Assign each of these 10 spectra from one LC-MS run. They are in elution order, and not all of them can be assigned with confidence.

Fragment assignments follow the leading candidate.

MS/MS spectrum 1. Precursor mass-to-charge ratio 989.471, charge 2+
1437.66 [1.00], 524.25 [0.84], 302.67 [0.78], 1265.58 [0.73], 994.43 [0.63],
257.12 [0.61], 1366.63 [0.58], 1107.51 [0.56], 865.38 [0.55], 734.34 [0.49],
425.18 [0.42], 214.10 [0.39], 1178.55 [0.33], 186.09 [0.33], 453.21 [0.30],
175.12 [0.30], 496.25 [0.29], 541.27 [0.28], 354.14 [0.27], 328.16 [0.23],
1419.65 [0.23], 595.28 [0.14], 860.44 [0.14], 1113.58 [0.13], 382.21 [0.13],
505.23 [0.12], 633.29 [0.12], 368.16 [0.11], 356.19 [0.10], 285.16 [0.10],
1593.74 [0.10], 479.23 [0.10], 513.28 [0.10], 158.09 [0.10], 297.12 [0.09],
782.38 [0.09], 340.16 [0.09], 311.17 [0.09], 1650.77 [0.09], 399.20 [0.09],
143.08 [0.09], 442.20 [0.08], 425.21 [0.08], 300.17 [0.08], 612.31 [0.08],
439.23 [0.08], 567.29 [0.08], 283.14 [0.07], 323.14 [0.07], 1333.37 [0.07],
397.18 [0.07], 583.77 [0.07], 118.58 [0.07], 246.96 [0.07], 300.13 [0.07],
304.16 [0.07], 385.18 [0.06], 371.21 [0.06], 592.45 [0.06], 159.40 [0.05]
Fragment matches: no assignments
Leading candidate: no peptide assigned

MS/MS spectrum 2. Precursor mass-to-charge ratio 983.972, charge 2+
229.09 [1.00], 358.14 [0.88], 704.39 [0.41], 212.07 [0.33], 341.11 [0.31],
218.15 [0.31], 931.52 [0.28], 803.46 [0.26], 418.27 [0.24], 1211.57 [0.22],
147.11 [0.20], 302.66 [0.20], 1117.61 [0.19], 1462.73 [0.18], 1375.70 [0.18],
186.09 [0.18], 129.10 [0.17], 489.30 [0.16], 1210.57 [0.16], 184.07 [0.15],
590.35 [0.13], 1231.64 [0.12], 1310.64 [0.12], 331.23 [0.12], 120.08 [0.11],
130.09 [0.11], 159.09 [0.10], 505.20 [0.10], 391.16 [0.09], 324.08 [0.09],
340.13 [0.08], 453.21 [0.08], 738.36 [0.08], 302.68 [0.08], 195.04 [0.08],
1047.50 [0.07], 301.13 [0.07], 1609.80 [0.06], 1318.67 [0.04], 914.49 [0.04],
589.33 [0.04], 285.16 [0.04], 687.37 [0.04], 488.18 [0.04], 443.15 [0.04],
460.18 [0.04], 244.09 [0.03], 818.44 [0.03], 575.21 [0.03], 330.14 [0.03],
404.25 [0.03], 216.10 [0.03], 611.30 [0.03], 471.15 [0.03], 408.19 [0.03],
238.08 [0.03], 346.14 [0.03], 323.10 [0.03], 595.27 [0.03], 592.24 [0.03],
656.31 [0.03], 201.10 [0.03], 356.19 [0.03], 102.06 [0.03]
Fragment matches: 147.11 = y1; 404.25 = y4; 589.33 = y6; 818.44 = y8; 1047.50 = y10; 1210.57 = y11; 186.09 = b2; 356.19 = b4; 129.10 = y1-H2O; 130.09 = y1-NH3; 453.21 = b5-H2O; 738.36 = b7-H2O; 159.09 = W immonium; 1211.57 = y11 13C
Leading candidate: ANLGN[Deamidated]WVYNDTQANSAVK with an M+1 precursor (toss-up); else ANLGNWVYN[Deamidated]DTQANSAVK with an M+1 precursor (long shot); else ANLGNWVYNDTQANSAVK with an M+2 precursor (long shot)

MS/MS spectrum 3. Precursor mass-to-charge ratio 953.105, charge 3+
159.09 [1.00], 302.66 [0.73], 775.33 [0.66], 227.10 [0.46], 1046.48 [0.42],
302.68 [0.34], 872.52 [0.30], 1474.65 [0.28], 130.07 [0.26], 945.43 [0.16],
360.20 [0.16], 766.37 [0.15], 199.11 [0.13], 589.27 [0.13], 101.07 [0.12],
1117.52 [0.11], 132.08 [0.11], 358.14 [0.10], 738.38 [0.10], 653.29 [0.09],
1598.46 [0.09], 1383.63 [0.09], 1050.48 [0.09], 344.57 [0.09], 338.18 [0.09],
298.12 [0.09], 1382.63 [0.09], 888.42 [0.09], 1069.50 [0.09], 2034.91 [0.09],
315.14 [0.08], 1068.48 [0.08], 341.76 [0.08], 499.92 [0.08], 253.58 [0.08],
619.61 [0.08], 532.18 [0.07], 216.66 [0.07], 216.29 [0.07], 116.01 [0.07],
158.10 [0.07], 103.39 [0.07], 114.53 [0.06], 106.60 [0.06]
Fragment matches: 360.20 = y3; 589.27 = y5; 775.33 = y7; 888.42 = y8; 945.43 = y9; 1046.48 = y10; 1117.52 = y11; 1474.65 = y14; 338.18 = b3; 653.29 = b6; 766.37 = b7; 1068.48 = b10; 1382.63 = b12; 1050.48 = b10-H2O; 738.38 = a7; 199.11 = int(PE-CO); 227.10 = int(PE); 315.14 = int(WQ); 358.14 = int(PEM); 101.07 = Q immonium; 159.09 = W immonium; 1383.63 = b12 13C
Leading candidate: SLHEDAISNTWQPEMATGIGENDANR with an M+1 precursor (very likely)
PTMs: none; Chemical formula: C118H182N36O45S; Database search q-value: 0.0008; Residues whose order the peaks leave open: S1-H3, E4-A6, S8-T10, W11-Q12, P13-M15, G20-E21, N22-D23, A24-R26

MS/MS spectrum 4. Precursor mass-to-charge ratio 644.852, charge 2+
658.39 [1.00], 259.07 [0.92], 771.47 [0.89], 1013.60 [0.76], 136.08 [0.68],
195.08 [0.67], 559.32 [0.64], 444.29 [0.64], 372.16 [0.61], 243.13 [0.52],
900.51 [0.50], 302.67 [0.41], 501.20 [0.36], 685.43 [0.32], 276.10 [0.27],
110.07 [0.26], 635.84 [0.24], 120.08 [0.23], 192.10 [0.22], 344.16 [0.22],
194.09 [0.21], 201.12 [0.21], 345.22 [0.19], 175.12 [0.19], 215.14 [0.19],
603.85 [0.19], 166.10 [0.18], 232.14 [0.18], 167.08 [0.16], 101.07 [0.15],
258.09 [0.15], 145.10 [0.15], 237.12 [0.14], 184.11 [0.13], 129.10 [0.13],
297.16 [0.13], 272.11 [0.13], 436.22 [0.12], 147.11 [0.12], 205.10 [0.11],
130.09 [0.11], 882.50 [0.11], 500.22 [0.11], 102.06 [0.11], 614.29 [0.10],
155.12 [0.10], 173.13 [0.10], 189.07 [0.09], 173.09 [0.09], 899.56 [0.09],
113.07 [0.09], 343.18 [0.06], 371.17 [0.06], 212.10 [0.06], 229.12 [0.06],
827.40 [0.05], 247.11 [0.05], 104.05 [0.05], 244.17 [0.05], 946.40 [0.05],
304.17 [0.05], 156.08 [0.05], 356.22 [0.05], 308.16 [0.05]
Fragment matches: no assignments
Leading candidate: no confident match

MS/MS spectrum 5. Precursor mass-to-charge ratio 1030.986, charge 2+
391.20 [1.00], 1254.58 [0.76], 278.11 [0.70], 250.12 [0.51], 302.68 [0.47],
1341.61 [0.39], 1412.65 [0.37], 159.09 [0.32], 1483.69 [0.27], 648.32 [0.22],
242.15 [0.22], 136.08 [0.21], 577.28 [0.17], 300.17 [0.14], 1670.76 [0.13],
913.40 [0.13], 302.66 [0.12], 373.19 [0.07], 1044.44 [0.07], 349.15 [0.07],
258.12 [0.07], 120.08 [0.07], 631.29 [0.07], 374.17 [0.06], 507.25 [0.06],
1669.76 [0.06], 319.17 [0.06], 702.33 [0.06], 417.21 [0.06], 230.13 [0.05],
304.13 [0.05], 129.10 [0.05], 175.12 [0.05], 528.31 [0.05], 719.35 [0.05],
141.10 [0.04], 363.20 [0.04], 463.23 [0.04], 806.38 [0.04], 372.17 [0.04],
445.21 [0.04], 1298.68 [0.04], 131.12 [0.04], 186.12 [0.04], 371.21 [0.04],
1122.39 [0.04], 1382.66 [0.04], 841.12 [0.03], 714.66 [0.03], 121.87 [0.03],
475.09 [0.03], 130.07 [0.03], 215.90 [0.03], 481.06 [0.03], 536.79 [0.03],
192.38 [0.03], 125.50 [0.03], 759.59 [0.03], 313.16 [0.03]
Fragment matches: 175.12 = y1; 319.17 = y3; 507.25 = y5; 913.40 = y8; 1044.44 = y9; 1254.58 = y11; 1341.61 = y12; 1412.65 = y13; 1483.69 = y14; 1669.76 = y15; 278.11 = b2; 391.20 = b3; 577.28 = b4; 648.32 = b5; 719.35 = b6; 806.38 = b7; 373.19 = b3-H2O; 374.17 = b3-NH3; 631.29 = b5-NH3; 702.33 = b6-NH3; 250.12 = a2; 363.20 = a3; 230.13 = int(WA-CO); 258.12 = int(WA); 300.17 = int(LW); 371.21 = int(LWA); 463.23 = int(YLW); 136.08 = Y immonium; 159.09 = W immonium; 1670.76 = y15 13C
Leading candidate: NYLWAASPLMNYESTGSR with an M+1 precursor (near certain)
PTMs: none; Chemical formula: C91H134N24O29S; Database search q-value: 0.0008; Residues whose order the peaks leave open: N1-Y2, P8-L9, N11-E13, S14-T15, G16-S17

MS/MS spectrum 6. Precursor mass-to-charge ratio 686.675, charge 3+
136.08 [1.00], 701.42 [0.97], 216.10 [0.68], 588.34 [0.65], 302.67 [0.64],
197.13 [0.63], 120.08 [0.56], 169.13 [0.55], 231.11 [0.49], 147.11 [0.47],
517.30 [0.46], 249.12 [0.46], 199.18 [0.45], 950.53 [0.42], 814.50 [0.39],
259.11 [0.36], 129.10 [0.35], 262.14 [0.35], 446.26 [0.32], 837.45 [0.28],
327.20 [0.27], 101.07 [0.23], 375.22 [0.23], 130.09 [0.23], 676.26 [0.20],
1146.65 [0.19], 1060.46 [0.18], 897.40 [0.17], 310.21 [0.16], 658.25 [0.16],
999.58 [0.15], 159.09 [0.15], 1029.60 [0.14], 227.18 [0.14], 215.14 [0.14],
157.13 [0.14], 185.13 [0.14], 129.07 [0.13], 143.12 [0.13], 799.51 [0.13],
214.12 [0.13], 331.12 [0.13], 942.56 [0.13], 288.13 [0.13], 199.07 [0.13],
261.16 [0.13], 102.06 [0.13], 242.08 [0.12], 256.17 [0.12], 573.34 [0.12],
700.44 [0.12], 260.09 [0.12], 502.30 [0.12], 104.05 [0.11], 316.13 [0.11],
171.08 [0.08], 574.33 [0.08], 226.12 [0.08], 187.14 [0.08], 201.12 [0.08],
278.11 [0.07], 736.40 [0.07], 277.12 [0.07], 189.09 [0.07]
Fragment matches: 147.11 = y1; 262.14 = y2; 375.22 = y3; 446.26 = y4; 517.30 = y5; 588.34 = y6; 701.42 = y7; 814.50 = y8; 942.56 = y9; 1029.60 = y10; 277.12 = b2; 129.10 = y1-H2O; 130.09 = y1-NH3; 259.11 = b2-H2O; 316.13 = b3-H2O; 676.26 = b7-H2O; 102.06 = a1; 249.12 = a2; 157.13 = int(LA-CO); 171.08 = int(TS-H2O); 185.13 = int(LA); 189.09 = int(TS); 199.18 = int(IL-CO); 214.12 = int(AAA); 216.10 = int(SQ); 227.18 = int(IL); 242.08 = int(GSD-H2O); 256.17 = int(LAA); 260.09 = int(GSD); 327.20 = int(LAAA); 101.07 = Q immonium; 120.08 = F immonium; 136.08 = Y immonium
Leading candidate: EFGGSDTYATSQILAAAIN[Deamidated]K (near certain)
PTMs: deamidation on N19; Chemical formula: C90H140N22O33; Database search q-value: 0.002; Residues whose order the peaks leave open: E1-F2, G3-T10

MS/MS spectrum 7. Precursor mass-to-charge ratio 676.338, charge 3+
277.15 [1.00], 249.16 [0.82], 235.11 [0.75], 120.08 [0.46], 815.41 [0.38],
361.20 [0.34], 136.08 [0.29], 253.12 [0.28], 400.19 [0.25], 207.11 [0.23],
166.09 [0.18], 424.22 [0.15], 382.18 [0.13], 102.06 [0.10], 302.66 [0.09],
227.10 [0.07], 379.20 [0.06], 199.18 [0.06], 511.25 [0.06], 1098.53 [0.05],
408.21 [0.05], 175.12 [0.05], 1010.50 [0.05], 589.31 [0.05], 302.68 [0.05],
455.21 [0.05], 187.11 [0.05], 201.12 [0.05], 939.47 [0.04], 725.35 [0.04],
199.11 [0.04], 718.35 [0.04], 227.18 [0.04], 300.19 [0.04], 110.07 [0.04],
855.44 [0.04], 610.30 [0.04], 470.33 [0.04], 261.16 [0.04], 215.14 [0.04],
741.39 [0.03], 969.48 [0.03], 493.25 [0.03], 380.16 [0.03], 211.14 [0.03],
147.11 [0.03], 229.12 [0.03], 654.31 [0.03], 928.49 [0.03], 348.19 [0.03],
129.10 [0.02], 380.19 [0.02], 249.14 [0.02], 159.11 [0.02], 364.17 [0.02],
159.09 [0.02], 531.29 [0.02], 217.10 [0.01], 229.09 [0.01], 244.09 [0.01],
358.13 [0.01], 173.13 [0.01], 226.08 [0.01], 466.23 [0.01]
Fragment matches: 175.12 = y1; 361.20 = y2; 589.31 = y4; 718.35 = y5; 815.41 = y6; 408.21 = y6++; 928.49 = y7; 380.19 = b3; 741.39 = b6; 855.44 = b7; 969.48 = b8; 1098.53 = b9; 610.30 = b5-H2O; 102.06 = a1; 215.14 = a2; 358.13 = int(NNE); 455.21 = int(PEID); 110.07 = H immonium; 120.08 = F immonium; 159.09 = W immonium
Leading candidate: ELHTFLNNELPEIDWR with an M+1 precursor (near certain)
PTMs: none; Chemical formula: C92H136N24O28; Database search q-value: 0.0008; Residues whose order the peaks leave open: E1-H3, T4-L6, I13-D14

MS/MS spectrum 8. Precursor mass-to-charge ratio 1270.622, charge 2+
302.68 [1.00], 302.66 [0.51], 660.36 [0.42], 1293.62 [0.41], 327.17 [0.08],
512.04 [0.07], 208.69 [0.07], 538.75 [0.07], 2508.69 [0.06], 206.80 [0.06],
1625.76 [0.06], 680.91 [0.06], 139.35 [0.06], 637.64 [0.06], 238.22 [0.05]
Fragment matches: 660.36 = y6; 1293.62 = y12; 1625.76 = y15; 327.17 = int(PTQ)
Leading candidate: INPTQNFVNAFPMANGYPISESK with an M+1 precursor (toss-up)

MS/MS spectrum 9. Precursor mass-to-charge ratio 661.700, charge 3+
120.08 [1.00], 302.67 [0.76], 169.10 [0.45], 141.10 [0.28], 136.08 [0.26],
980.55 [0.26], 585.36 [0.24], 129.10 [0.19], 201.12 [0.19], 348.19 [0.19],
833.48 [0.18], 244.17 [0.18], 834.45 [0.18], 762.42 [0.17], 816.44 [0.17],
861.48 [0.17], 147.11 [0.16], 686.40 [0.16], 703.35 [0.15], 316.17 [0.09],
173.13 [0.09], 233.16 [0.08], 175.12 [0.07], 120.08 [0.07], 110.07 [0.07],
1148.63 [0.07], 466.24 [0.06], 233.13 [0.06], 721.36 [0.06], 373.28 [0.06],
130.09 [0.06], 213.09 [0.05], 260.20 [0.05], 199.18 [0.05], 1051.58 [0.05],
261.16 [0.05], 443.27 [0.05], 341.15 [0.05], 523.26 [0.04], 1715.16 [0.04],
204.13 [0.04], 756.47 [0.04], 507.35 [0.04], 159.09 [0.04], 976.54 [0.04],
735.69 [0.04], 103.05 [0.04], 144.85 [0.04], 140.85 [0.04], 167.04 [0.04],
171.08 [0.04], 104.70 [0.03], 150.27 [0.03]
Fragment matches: 147.11 = y1; 260.20 = y2; 373.28 = y3; 585.36 = y5; 686.40 = y6; 833.48 = y7; 980.55 = y8; 1051.58 = y9; 1148.63 = y10; 466.24 = b4; 523.26 = b5; 721.36 = b7; 834.45 = b8; 129.10 = y1-H2O; 130.09 = y1-NH3; 703.35 = b7-H2O; 816.44 = b8-H2O; 141.10 = int(PA-CO); 169.10 = int(PA); 213.09 = int(PD); 316.17 = int(PAF); 110.07 = H immonium; 120.08 = F immonium
Leading candidate: NIHTGPTLPAFFTPDILK with an M+1 precursor (near certain)
PTMs: none; Chemical formula: C94H144N22O25; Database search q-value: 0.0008; Residues whose order the peaks leave open: N1-T4, P6-T7, P14-D15

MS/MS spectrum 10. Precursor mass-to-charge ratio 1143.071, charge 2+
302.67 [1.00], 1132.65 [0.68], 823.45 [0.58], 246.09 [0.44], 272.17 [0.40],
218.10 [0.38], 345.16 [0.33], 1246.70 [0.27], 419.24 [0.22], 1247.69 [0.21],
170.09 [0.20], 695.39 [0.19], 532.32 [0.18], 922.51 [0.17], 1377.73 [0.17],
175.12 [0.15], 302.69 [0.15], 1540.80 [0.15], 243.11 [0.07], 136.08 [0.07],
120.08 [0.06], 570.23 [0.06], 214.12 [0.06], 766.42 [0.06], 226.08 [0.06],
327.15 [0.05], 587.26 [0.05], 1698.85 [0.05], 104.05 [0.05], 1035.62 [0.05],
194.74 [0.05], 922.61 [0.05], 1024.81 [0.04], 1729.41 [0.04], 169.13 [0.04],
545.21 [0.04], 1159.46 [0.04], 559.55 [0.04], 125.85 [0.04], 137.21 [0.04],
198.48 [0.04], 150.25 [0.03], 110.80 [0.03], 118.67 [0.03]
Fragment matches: 175.12 = y1; 272.17 = y2; 419.24 = y3; 532.32 = y4; 695.39 = y5; 766.42 = y6; 823.45 = y7; 922.51 = y8; 246.09 = b2; 345.16 = b3; 587.26 = b5; 327.15 = b3-H2O; 570.23 = b5-NH3; 218.10 = a2; 214.12 = int(VN); 243.11 = int(NQ); 104.05 = M immonium; 120.08 = F immonium; 136.08 = Y immonium
Leading candidate: NMVNQGTYNNP[Oxidation]LVGAYLFPR with an M+1 precursor (near certain)
PTMs: oxidation on P11; Chemical formula: C102H154N28O30S; Residues whose order the peaks leave open: N1-M2, N4-Q5, G6-L12

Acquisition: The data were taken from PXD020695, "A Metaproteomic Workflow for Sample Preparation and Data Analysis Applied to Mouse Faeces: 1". Methodological study of metaproteomics on mouse faeces, assessing sample preparation (with or without low speed centrifugation to remove debris) and data analysis strategies such as metagenome-derived versus single-organism databases and one- versus two-step searches. Metaproteome results are compared with metagenome taxonomy and function. The sample: organism: mouse gut metagenome; material: faeces. Digestion was done with trypsin. How were the spectra acquired? On Q Exactive HF, using HCD.